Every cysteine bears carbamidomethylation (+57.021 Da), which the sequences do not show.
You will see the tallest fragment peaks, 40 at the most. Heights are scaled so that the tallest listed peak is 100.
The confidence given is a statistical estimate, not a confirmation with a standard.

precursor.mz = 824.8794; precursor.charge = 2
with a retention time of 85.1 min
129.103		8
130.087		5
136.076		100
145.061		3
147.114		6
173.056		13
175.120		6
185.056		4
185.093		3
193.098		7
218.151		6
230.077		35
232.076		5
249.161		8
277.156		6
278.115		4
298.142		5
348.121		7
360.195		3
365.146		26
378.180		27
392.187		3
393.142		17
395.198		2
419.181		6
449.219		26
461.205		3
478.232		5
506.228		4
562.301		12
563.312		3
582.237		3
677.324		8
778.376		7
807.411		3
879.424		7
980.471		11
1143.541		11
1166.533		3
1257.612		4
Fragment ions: 129.103 -> y1-18, 130.087 -> y1-17, 136.076 -> Y immonium, 145.061 -> a2, 147.114 -> y1, 173.056 -> b2, 218.151 -> y2, 230.077 -> b3, 232.076 -> AC internal, 249.161 -> YL-28 internal, 277.156 -> YL internal, 278.115 -> GGY internal, 365.146 -> a4, 378.180 -> y3, 393.142 -> b4, 419.181 -> TTTD internal, 449.219 -> y4, 478.232 -> a5, 506.228 -> b5, 562.301 -> y5, 677.324 -> y6, 778.376 -> y7, 879.424 -> y8, 980.471 -> y9, 1143.541 -> y10
Proposed peptides:
1. DGGYLYTTTDIACAK, probability 99%
Mods: only the fixed ones
Explained intensity: 86%
Backbone bonds with an ion: 13 of 14
Protein: Arginine--tRNA ligase (argS, B4ETN5)
Species: Proteus mirabilis

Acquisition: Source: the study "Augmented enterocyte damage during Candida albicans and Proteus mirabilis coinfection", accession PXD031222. Species in the dataset: Candida albicans and Proteus mirabilis HI4320. The study asks why coinfection of enterocytes with Candida albicans and Proteus mirabilis causes more host cell damage than either microbe alone. For proteomics, P. mirabilis was grown in plain cell culture medium (KBM) or in Candida-conditioned KBM (CCM) for 5 h. Bacterial pellets (proteome) and supernatants (secretome) were analysed to compare hemolysin HpmA abundance. Recorded for this sample: strain: HI4320; medium: KBM cell culture medium; treatment: none (unconditioned medium); time: 5 h. The digest was prepared with trypsin. Acquisition instrument: Q Exactive HF.